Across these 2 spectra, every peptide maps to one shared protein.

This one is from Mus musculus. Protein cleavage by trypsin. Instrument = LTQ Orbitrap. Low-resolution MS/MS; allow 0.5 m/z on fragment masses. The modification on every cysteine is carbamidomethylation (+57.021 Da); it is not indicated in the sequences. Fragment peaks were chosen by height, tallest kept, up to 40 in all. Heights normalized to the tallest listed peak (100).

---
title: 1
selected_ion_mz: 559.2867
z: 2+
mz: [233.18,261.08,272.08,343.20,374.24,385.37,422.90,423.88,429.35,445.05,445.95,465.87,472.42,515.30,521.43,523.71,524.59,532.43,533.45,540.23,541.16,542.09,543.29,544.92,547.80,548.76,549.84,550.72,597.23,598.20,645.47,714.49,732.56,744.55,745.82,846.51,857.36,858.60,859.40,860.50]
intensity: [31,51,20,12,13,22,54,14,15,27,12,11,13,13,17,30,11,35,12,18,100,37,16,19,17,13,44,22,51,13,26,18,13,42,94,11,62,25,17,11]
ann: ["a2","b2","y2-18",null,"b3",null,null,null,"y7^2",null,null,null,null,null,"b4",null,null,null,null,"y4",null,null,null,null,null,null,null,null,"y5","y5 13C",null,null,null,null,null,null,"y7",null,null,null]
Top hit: LFIFGSYDR - 0.98

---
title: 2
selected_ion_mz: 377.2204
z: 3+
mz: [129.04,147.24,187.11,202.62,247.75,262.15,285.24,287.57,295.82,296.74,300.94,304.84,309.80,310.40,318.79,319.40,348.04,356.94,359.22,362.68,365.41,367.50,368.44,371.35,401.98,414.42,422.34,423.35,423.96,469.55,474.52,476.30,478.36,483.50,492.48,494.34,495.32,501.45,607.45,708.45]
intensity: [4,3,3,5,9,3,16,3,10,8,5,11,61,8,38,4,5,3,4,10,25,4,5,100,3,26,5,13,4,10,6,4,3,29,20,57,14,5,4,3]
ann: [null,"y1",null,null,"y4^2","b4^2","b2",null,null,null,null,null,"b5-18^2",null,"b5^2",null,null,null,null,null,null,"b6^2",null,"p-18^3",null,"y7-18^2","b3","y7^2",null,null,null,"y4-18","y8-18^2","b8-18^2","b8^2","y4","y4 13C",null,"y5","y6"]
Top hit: RKHTLPSYK - 0.99

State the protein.
PDZ domain-containing protein 8 (Pdzd8, B9EJ80).

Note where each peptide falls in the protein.
RKHTLPSYK (280-288), LFIFGSYDR (332-340).

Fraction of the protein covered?
Coverage: 18 of 1147 residues, 2%.